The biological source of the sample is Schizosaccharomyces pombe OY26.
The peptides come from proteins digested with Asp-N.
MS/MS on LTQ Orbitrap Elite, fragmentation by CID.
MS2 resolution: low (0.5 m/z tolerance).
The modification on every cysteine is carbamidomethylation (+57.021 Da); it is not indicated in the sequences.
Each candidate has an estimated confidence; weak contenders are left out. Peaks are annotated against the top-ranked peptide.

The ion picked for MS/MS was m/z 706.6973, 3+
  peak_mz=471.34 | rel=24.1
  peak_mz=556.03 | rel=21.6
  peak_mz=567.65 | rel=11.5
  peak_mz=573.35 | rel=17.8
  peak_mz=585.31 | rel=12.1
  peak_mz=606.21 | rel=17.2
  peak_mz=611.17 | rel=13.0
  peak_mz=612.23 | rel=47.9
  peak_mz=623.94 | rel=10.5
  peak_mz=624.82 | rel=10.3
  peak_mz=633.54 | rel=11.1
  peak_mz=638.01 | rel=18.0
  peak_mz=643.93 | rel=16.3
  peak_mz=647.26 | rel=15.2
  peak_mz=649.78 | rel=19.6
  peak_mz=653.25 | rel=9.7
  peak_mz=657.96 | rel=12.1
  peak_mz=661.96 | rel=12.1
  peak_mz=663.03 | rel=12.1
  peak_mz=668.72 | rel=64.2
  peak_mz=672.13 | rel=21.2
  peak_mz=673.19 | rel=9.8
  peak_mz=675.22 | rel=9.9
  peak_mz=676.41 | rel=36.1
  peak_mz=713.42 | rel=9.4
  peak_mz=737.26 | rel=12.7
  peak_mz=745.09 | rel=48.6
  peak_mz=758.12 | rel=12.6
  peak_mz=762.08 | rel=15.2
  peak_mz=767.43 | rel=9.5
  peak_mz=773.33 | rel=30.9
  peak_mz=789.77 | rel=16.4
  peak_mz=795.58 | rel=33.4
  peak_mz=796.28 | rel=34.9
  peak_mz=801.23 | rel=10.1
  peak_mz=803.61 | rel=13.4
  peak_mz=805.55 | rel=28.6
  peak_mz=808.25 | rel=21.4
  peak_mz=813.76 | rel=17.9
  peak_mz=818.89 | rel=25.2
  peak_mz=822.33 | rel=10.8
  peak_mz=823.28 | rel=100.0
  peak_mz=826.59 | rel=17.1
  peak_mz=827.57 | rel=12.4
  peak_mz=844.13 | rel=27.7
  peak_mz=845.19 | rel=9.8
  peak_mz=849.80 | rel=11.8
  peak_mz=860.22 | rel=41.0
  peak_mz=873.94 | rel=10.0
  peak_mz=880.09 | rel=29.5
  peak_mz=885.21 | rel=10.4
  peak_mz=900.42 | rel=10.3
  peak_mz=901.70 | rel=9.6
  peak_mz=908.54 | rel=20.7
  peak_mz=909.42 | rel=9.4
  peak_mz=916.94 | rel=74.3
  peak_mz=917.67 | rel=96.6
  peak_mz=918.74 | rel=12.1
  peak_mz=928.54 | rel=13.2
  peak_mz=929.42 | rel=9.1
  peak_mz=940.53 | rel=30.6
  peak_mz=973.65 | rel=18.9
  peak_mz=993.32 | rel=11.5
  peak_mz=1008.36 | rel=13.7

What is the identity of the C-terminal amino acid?
G (glycine).

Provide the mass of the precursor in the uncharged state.
The neutral mass is 2117.070 Da, from (m/z − 1.00728) × 3.

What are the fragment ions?
585.31: y5, 713.42: y6 +K, 826.59: y7 +I, 556.03: y9^2+ +HF, 676.41: y11^2+ +IQ, 745.09: y12^2+ +H, 795.58: y13^2+ +T, 860.22: y14^2+ +E, 916.94: y15^2+ +N, 668.72: y17^3+ +GI, 1008.36: b9, 573.35: b10^2+ +H, 767.43: b7 or b13^2+, 973.65: y8 or y16^2+

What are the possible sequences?
DGINETHIQHFIKKFYAG [0.99]

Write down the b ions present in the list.
b9 and b10.